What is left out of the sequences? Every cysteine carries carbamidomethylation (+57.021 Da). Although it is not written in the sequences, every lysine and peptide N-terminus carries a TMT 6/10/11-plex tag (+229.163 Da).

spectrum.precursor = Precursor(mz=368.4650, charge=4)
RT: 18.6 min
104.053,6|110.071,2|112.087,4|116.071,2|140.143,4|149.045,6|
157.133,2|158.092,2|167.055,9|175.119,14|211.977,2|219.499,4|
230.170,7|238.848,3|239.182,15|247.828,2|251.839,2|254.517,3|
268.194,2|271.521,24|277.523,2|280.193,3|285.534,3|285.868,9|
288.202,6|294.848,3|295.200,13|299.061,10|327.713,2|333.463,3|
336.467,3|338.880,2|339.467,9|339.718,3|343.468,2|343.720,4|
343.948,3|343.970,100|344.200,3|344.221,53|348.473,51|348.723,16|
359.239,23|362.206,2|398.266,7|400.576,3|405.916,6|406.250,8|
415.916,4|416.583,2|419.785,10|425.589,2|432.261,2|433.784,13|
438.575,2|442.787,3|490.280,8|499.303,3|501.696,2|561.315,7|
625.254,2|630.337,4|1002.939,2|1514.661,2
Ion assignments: y1 at 175.12, y2 at 288.20, y3 at 359.24, y4 at 490.28, y5 at 561.32, y1-NH3 at 158.09, y6-H3PO4 at 630.34, precursor-H3PO4++++ at 343.97, imm M at 104.05, imm R-NH3 at 112.09, cleaved tag at 230.17, precursor-H3PO4++++ M+1 at 344.22
Top candidate: RKS[Phospho]AMALR
Conf.: 99%
Modified residues: phosphorylation on S3 | Chemical formula: C54[13C]8H114N17[15N]2O17PS | Calculated mass: 1469.8307 Da | Neutral mass: 1469.831 Da | Order taken from the database: R1-S3

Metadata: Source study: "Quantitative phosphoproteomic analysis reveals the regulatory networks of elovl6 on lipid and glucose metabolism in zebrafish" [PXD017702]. This one is from Danio rerio. The sample: material: liver; extract: IMAC phosphopeptide enrichment; tmt mix: wild type and elovl6 knockout livers. The proteins underwent trypsin digestion. Instrument: Q Exactive Plus; fragmentation: HCD.